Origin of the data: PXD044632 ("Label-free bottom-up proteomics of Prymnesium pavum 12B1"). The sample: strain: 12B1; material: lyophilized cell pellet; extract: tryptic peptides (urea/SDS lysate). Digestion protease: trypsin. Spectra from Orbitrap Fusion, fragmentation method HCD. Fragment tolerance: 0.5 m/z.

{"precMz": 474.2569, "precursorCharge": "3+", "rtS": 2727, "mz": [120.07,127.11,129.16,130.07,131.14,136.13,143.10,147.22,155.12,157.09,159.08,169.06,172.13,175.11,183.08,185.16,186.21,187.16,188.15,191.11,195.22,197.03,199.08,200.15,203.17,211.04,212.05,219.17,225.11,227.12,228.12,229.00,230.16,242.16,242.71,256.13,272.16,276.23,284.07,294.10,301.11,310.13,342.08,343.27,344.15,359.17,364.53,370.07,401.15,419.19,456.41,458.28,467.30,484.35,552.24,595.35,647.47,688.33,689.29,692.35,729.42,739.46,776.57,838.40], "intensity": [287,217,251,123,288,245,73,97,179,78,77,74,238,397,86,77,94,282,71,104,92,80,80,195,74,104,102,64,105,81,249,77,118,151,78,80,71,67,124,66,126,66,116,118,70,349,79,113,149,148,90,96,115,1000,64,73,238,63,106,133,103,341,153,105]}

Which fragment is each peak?
- y1-H2O, 157.09
- y1, 175.11
- b2-NH3, 225.11
- b2, 242.16
- y3, 359.17
- y7^2 or b7^2, 370.07
- y4, 458.28
- y5, 595.35
- b7 or y7, 739.46
- y8, 838.40

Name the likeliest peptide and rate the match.
  LQNLNVGSHVPSR - firm

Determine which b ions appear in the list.
b2.

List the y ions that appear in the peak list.
y1, y3, y4, y5 and y8.